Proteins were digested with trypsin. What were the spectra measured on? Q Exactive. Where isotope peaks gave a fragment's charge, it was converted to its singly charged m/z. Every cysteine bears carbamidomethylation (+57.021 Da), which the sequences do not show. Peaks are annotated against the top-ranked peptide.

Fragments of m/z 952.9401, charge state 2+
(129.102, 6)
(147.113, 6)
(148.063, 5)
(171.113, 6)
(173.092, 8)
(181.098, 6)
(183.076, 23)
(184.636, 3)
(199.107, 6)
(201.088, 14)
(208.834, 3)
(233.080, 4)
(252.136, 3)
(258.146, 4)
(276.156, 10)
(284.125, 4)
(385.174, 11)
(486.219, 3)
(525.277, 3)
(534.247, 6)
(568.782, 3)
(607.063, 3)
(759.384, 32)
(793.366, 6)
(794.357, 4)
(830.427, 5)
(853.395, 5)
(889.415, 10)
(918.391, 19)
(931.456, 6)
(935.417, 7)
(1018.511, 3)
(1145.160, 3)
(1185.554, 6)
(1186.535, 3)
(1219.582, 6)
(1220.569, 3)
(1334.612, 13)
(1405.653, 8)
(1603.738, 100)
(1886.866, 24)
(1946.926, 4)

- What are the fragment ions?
  y1+	147.113
y2+	276.156
y4+	534.247
y6+	759.384
y7+	830.427
y8+	931.456
y9+	1018.511
y11+	1219.582
y12+	1334.612
y13+	1405.653
y15+	1603.738
b2+	201.088
y1-H2O+	129.102
y2-H2O+	258.146
y15-H2O++	793.366
b2-H2O+	183.076
b3-H2O+	284.125
a2+	173.092
int TP-CO	171.113
int TP-H2O	181.098
int TP	199.107
int PTAD	385.174

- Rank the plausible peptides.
    EATPTADSNSTAPKEEEK [0.99]

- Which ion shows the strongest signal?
  It is y15+ at m/z 1603.738: the last 15 residues (PTADSNSTAPKEEEK), charge 1+.

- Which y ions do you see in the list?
  y1, y2, y4, y6, y7, y8, y9, y11, y12, y13 and y15.